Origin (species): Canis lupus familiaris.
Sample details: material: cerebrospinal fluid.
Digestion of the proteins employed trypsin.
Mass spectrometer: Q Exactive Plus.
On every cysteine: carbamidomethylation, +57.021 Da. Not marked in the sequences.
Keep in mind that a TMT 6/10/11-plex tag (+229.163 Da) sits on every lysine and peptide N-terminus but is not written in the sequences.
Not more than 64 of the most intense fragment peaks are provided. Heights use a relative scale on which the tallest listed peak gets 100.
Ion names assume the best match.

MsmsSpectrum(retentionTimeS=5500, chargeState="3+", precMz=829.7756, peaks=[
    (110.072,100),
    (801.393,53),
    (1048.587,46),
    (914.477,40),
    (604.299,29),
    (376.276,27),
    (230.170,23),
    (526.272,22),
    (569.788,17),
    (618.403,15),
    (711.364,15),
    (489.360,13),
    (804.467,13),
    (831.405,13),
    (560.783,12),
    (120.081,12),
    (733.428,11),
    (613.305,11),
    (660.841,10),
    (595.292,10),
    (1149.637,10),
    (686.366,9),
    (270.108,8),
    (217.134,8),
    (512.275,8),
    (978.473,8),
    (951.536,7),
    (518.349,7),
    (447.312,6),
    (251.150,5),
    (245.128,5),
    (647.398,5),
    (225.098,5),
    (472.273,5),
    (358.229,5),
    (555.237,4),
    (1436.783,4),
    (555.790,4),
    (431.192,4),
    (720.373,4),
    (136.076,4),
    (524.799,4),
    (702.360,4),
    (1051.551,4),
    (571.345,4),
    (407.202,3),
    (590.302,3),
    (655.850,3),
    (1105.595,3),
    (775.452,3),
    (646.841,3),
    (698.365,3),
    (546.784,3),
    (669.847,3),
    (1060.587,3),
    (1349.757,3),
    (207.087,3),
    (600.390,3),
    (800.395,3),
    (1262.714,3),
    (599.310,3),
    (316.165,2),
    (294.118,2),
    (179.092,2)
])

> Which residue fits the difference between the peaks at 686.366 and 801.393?
Difference 115.027, in line with aspartate (D) (residue mass 115.027).

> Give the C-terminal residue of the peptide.
Lysine [K].

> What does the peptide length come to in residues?
It has 18 residues.

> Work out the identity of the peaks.
376.276 y1 +K, 489.360 y2 +L, 618.403 y3 +E, 733.428 y4 +D, 804.467 y5 +A, 951.536 y6 +F, 1048.587 y7 +P, 524.799 y7++, 1149.637 y8 +T, 1262.714 y9 +L, 1349.757 y10 +S, 1436.783 y11 +S, 358.229 b1 +Q, 472.273 b2 +N, 571.345 b3 +V, 686.366 b4 +D, 801.393 b5 +D, 914.477 b6 +L, 526.272 b7++ +H, 569.788 b8++ +S, 613.305 b9++ +S, 669.847 b10++ +L, 720.373 b11++ +T, 600.390 y3-H2O, 560.783 b8-H2O++, 604.299 b9-H2O++, 660.841 b10-H2O++, 711.364 b11-H2O++, 207.087 internal HS-H2O, 217.134 internal PF-CO, 225.098 internal HS, 245.128 internal PF, 251.150 internal LH, 316.165 internal PFA, 431.192 internal PFAD, 110.072 imm. H, 120.081 imm. F, 230.170 tag ion

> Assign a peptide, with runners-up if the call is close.
QNVDDLHSSLTPFADELK
Match probability: 99%